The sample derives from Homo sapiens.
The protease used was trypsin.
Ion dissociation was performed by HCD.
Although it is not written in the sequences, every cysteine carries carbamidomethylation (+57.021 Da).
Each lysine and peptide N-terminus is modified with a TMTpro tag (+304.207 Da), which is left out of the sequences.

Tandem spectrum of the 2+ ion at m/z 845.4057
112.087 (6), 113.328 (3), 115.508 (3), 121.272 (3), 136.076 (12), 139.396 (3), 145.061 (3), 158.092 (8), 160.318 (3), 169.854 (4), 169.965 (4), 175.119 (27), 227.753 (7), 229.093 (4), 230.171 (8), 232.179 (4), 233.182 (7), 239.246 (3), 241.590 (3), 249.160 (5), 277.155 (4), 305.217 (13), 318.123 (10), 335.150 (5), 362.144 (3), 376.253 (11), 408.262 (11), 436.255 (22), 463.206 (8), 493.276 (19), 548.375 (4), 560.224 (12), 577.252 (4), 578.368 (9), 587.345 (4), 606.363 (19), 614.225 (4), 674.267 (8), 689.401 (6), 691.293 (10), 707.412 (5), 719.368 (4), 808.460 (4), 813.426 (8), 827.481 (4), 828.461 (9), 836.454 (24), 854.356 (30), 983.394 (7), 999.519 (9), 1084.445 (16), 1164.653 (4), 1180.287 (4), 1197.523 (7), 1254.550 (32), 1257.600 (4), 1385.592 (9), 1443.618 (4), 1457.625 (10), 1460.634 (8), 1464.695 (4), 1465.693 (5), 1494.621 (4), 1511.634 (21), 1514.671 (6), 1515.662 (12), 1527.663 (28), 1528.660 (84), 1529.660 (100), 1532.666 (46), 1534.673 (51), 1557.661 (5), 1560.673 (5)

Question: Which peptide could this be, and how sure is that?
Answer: MGITEYNNQCR (near certain, 99%)

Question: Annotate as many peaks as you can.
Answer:
| m/z | ion |
|---|---|
| 112.087 | imm. R-17 |
| 136.076 | imm. Y |
| 158.092 | y1-17 |
| 175.119 | y1 |
| 305.217 | intact tag |
| 318.123 | y2-17 |
| 335.150 | y2 |
| 408.262 | a1 |
| 436.255 | b1 |
| 463.206 | y3 |
| 493.276 | b2 |
| 560.224 | y4-17 |
| 577.252 | y4 |
| 578.368 | a3 |
| 606.363 | b3 |
| 674.267 | y5-17 |
| 689.401 | b4-18 |
| 691.293 | y5 |
| 707.412 | b4 |
| 808.460 | a5 |
| 836.454 | b5 |
| 854.356 | y6 |
| 983.394 | y7 |
| 999.519 | b6 |
| 1084.445 | y8 |
| 1197.523 | y9 |
| 1254.550 | y10 |

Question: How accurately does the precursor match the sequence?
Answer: The m/z calculates to 845.4040, so the error is +2.0 ppm.

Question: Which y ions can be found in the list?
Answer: y1, y2, y3, y4, y5, y6, y7, y8, y9 and y10.

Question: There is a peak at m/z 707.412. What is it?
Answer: You are looking at b4 at m/z 707.412, which corresponds to the first 4 residues (MGIT), charge 1+.

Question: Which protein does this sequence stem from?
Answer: Isoleucine--tRNA ligase, cytoplasmic (IARS1, P41252), residues 111 to 121.